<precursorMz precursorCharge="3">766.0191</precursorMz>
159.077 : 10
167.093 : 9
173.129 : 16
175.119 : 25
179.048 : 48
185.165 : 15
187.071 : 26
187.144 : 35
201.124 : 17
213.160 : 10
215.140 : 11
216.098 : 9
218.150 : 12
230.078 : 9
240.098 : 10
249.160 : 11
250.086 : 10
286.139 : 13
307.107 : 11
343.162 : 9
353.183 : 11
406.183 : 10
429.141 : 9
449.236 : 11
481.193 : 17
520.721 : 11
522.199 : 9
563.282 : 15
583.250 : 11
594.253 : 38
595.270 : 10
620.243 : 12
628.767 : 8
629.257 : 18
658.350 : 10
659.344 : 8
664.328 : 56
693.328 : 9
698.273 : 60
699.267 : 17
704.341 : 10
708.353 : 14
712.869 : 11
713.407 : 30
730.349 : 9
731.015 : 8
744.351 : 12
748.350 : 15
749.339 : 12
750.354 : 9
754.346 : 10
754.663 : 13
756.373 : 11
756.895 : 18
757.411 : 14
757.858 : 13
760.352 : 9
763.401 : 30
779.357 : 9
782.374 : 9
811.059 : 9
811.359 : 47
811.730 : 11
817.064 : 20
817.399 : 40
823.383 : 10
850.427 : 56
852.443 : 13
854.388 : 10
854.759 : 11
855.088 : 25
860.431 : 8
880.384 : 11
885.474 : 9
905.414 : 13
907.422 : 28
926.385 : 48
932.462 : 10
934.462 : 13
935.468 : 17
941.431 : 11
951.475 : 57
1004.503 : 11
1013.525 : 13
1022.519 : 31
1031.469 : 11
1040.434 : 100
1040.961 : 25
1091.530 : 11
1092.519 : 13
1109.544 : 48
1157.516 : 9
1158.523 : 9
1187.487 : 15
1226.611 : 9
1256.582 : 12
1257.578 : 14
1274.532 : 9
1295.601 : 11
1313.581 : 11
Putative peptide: H[Carbamidomethyl]TDATDIDNFSATSVTNNSTK
Match confidence: possible, 45%
Close rivals: HTD[Carbamidomethyl]ATDIDNFSATSVTNNSTK [unlikely, 10%]; [Carbamidomethyl]-HTDATDIDNFSATSVTNNSTK [unlikely, 5%]; another sequence or form [possible, 40%]
Observed mass: 2295.035 Da
Identified fragments, assuming the first:
  159.077 internal-SA
  167.093 a1
  173.129 internal-VT-CO
  187.071 internal-DA
  201.124 internal-VT
  216.098 internal-TN
  230.078 internal-DN
  343.162 internal-IDN
  406.183 b7++
  449.236 y4
  520.721 b9++
  563.282 y5
  583.250 b5
  594.253 b10++
  628.767 b11-H2O++
  629.257 b11-NH3++
  664.328 y6
  698.273 b6
  763.401 y7
  811.359 b7
  850.427 y8
  926.385 b8
  951.475 y9
  1004.503 y10-H2O
  1022.519 y10
  1040.434 b9
  1091.530 y11-H2O
  1092.519 y11-NH3
  1109.544 y11
  1187.487 b10
  1274.532 b11

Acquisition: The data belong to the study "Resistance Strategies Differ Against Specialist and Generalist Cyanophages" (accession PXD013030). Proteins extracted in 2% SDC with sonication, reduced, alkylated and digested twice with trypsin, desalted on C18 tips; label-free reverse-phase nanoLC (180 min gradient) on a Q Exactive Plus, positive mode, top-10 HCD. Proteolytic enzyme: trypsin. Peptide fragmentation: HCD.